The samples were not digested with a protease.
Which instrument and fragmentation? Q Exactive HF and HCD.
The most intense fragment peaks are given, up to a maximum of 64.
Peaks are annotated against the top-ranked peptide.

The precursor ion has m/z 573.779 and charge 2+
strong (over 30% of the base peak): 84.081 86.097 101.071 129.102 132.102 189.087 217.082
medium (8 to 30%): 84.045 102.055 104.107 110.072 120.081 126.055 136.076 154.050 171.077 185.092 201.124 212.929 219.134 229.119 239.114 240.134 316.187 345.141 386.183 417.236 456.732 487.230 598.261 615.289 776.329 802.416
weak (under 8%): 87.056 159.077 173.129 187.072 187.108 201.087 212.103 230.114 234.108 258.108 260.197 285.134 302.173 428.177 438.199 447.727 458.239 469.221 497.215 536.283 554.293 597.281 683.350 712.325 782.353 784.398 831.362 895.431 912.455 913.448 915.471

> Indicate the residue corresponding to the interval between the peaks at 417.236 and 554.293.
Observed difference: 137.057. Matching residue: histidine (H). Residue mass: 137.059.

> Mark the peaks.
132.10: y1, 219.13: y2, 316.19: y3, 417.24: y4, 554.29: y5, 802.42: y7, 217.08: b2, 345.14: b3, 831.36: b7, 201.12: y2-H2O, 536.28: y5-H2O, 683.35: y6-H2O, 784.40: y7-H2O, 912.46: y8-H2O, 913.45: y8-NH3, 456.73: y8-H2O^2+, 428.18: b4-H2O, 189.09: a2, 185.09: internal-PS, 212.10: internal-QT-H2O, 230.11: internal-QT, 239.11: internal-HT, 258.11: internal-EQ, 285.13: internal-FH, 386.18: internal-TFH, 487.23: internal-TFHT, 84.05: imm(E-H2O), 86.10: imm(L/I), 101.07: imm(Q), 102.06: imm(E), 110.07: imm(H), 120.08: imm(F)

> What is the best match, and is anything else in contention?
SEQTFHTPSL, probability 99%